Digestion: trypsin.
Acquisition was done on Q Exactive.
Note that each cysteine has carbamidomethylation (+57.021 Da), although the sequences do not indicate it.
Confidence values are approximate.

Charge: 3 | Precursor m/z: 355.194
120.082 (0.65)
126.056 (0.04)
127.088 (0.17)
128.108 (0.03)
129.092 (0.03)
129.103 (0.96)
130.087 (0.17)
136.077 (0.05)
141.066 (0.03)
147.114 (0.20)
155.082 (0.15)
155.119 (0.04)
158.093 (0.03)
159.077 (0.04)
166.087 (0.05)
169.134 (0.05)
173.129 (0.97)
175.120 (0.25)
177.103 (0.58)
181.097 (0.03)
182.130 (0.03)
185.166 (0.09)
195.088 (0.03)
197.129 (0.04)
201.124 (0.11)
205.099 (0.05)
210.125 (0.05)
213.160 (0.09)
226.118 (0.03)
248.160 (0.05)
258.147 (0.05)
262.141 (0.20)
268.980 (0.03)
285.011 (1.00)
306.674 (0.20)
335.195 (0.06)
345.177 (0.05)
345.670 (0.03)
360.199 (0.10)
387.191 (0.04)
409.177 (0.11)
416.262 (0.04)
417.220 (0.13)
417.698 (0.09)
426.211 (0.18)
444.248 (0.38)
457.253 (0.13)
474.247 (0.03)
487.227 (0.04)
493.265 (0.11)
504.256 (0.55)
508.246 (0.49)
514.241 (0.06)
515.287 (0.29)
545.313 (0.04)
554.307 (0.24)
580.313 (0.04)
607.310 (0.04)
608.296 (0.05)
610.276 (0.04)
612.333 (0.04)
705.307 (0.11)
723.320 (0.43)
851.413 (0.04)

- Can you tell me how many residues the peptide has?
  10 residues long.

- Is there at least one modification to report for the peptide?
  No, there is none to report.

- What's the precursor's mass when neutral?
  From (m/z − 1.00728) × 3 we get 1062.560 Da.

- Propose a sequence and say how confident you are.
  VLKDDGTSTK
Estimated probability: 99%

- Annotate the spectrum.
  [(129.103, "y1-H2O+"), (130.087, "y1-NH3+"), (147.114, "y1+"), (185.166, "a2+"), (213.160, "b2+"), (248.160, "y2+"), (335.195, "y3+"), (417.698, "y8-NH3++"), (426.211, "y8++"), (474.247, "y9-NH3++"), (493.265, "y5+"), (608.296, "y6+"), (705.307, "y7-H2O+"), (723.320, "y7+"), (851.413, "y8+")]

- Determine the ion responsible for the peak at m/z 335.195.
  The signal at m/z 335.195 is annotated y3+: the last 3 residues (STK), charge 1+.